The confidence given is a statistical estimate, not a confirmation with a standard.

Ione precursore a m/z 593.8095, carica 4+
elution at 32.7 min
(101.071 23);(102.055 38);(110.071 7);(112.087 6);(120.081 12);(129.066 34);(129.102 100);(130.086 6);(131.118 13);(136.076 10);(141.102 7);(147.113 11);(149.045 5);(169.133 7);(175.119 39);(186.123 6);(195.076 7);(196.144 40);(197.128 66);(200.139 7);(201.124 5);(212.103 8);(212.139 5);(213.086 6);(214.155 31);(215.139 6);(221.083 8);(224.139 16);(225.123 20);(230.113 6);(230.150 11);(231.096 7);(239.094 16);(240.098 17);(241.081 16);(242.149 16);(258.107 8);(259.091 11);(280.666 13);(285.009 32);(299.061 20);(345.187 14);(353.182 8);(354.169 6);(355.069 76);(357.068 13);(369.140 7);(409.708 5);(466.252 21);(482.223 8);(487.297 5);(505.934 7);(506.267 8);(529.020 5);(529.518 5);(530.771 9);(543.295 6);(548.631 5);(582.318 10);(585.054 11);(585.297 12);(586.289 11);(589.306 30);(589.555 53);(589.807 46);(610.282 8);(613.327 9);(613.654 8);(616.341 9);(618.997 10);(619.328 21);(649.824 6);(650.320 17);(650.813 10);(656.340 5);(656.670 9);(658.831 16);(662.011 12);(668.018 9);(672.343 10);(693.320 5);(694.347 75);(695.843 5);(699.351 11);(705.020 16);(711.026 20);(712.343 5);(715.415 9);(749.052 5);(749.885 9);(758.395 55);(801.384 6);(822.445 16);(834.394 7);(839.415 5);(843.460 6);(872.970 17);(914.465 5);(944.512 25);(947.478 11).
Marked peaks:
  175.119 y1
  280.666 y4(2+)
  345.187 y5(2+)
  409.708 y6(2+)
  466.252 y7(2+)
  530.771 y8(2+)
  658.831 y10(2+)
  694.347 y11(2+)
  758.395 y12(2+)
  505.934 y12(3+)
  822.445 y13(2+)
  548.631 y13(3+)
  872.970 y14(2+)
  582.318 y14(3+)
  668.018 y16(3+)
  711.026 y17(3+)
  242.149 b2
  543.295 y4-NH3
  672.343 y5-NH3
  801.384 y6-NH3
  914.465 y7-NH3
  586.289 y9-NH3(2+)
  649.824 y10-H2O(2+)
  650.320 y10-NH3(2+)
  749.885 y12-NH3(2+)
  224.139 b2-H2O
  225.123 b2-NH3
  353.182 b3-H2O
  354.169 b3-NH3
  482.223 b4-H2O
  610.282 b5-H2O
  839.415 b7-H2O
  101.071 a1
  214.155 a2
  589.306 parent-H2O(4+)
  589.555 parent-NH3(4+)
  102.055 E immonium
  112.087 R-NH3 immonium
  506.267 y12(3+) iso1
  589.807 parent-NH3(4+) iso1
Possible sequences:
1. QIEEQTKKAQQELEEQTRR	very strong
Error: -0.1 ppm; Protein: Moesin (MSN, P26038); Residues: 353-371; Taxon: Homo sapiens

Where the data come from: The sample was prepared from Homo sapiens. Recorded for this sample: material: peripheral blood mononuclear cells; treatment: inflammatory stimulation; extract: cytoplasmic protein fraction; method: Q Exactive, shotgun LC-MS/MS. Digest: trypsin. For these spectra the fragmentation method was HCD.